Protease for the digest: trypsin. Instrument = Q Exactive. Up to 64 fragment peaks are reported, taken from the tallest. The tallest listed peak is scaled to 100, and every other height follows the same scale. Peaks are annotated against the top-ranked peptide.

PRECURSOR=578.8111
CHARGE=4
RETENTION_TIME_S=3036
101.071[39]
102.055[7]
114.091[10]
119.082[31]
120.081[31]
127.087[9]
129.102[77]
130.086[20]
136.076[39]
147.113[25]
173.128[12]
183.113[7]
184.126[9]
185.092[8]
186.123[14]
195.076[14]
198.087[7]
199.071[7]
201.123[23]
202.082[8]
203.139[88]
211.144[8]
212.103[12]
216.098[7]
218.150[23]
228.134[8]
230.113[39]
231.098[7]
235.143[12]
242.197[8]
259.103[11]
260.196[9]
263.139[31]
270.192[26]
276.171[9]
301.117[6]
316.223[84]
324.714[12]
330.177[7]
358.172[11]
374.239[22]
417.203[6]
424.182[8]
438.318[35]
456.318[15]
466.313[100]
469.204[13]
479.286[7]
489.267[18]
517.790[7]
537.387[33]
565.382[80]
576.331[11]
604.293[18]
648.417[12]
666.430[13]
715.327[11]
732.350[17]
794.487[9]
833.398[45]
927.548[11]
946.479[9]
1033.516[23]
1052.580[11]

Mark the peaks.
y1 147.11, y2 218.15, y4 374.24, y5 489.27, y6 604.29, y7 732.35, y8 833.40, y8^2 417.20, y9 946.48, y10 1033.52, b2 270.19, b3^2 184.13, b4 466.31, b5 565.38, b6 666.43, b7 794.49, b10 1052.58, b11^2 576.33, y1-H2O 129.10, y1-NH3 130.09, y2-NH3 201.12, y7-NH3 715.33, b2-NH3^2 127.09, b6-H2O 648.42, b6-H2O^2 324.71, b10-H2O^2 517.79, a2 242.20, a4 438.32, a5 537.39, internal QS-H2O 198.09, internal SN 202.08, internal IP 211.14, internal TQ-H2O 212.10, internal QS 216.10, internal VQ 228.13, internal TQ 230.11, internal GSN 259.10, internal GSNV 358.17, imm. Q 101.07

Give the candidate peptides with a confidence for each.
RIPVVTQGSNVQSLTQDDGVAK
Confidence in the match: 0.99

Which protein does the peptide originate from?
Complement C3 (C3, A0A9L0RG95), residues 459 to 480.

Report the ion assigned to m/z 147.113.
That's y1 at m/z 147.113, in other words the last residue (K), charge 1+.

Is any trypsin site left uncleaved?
n = 1; after R1.

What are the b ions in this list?
b2, b3, b4, b5, b6, b7, b10 and b11.